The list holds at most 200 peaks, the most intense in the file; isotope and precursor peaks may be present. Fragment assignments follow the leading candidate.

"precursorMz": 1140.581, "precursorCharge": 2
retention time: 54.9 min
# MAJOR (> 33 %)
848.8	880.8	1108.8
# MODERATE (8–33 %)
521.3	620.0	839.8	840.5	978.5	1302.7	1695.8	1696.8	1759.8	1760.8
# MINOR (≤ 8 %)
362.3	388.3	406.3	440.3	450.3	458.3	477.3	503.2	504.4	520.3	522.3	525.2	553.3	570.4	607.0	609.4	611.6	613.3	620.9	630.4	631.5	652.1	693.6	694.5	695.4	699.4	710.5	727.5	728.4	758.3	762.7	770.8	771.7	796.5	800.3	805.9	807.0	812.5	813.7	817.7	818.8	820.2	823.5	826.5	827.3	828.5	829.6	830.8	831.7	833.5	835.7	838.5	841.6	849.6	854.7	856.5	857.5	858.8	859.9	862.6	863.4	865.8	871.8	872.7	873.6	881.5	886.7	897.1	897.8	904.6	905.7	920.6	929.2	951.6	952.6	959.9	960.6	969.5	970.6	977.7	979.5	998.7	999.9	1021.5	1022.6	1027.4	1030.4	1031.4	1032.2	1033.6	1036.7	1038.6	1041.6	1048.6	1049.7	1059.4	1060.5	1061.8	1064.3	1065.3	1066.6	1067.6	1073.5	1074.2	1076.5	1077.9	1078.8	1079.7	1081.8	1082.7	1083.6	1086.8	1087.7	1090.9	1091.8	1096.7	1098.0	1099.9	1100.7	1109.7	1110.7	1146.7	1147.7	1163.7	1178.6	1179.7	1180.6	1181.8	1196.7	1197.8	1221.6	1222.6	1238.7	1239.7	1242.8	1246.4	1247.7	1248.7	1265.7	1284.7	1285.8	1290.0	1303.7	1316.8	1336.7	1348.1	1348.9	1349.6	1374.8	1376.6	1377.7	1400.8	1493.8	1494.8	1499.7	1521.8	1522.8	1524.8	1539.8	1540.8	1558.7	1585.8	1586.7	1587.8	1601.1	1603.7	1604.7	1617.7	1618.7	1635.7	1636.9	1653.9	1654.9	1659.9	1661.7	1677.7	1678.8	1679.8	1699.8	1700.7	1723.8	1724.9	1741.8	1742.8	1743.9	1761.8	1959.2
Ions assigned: y7 (904.6), y8 +E (1033.6), y10 +LR (1302.7), y10²⁺ (652.1), y15 (1759.8), y15²⁺ (880.8), b2 +[iTRAQ8plex]-TD (521.3), b7 (978.5), b10 +LRE (1376.6), y15-H2O (1741.8), b2+i (522.3), y7+i (905.7), b7+i (979.5), y10+i (1303.7), b10+i (1377.7), y15+i (1760.8)
Peptide candidates:
1) [iTRAQ8plex]-TDPGTSDLREPLPM[Oxidation]QFR (90%)
Modified residues: an iTRAQ 8-plex tag on the N-terminus and oxidation on M14
Molecular formula: C91[13C]7H158N27[15N]O32S
Share of listed intensity explained: 29%
Backbone bonds with an ion: 4 of 16
From protein: E3 ubiquitin-protein ligase BRE1B (Rnf40, Q8CJB9)
Protein positions: 140-156
Measured neutral mass: 2279.147 Da
Residues whose order the peaks leave open: T1-D2, P3-D7, L8-R9, P11-R17

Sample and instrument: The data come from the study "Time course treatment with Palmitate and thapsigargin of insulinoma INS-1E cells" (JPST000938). The sample was obtained from Rattus rattus. The peptides result from digestion with trypsin. Fragmentation by CID; spectra measured on LTQ Orbitrap Velos. MS2 resolution: low (0.5 m/z tolerance).